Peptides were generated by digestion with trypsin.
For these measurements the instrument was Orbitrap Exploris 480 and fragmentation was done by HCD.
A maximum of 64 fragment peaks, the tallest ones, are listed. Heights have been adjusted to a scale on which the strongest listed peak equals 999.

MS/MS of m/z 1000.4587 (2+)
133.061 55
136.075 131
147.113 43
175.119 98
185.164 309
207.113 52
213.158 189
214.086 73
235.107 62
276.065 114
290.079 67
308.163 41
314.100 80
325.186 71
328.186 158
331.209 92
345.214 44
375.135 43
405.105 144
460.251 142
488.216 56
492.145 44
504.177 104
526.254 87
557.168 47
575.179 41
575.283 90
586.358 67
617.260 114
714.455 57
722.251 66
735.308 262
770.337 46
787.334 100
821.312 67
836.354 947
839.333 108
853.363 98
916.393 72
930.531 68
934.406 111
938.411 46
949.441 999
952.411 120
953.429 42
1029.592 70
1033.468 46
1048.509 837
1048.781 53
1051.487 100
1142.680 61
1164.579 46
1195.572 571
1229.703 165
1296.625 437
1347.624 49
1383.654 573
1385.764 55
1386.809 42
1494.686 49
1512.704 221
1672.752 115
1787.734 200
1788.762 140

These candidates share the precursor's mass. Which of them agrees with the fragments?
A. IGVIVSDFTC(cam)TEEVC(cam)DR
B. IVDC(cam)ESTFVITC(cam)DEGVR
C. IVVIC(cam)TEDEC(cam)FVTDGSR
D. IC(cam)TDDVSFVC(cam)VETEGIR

Option B. The b and y ions that match come to 1 for A, 21 for B, 3 for C and 2 for D.

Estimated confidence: 99%
Annotated peaks:
- y1, 175.12
- a2, 185.16
- b2, 213.16
- int DC(cam), 276.07
- int C(cam)E, 290.08
- b3, 328.19
- y3, 331.21
- int VDC(cam), 375.14
- int DC(cam)E, 405.11
- y4, 460.25
- b4, 488.22
- int VDC(cam)E, 504.18
- y5, 575.28
- b5, 617.26
- y6, 735.31
- b7-H2O, 787.33
- y7, 836.35
- b8-H2O, 934.41
- y8, 949.44
- b8, 952.41
- b9-H2O, 1033.47
- y9, 1048.51
- b9, 1051.49
- b10, 1164.58
- y10, 1195.57
- y11, 1296.63
- y12, 1383.65
- y13-H2O, 1494.69
- y13, 1512.70
- y14, 1672.75
- y15, 1787.73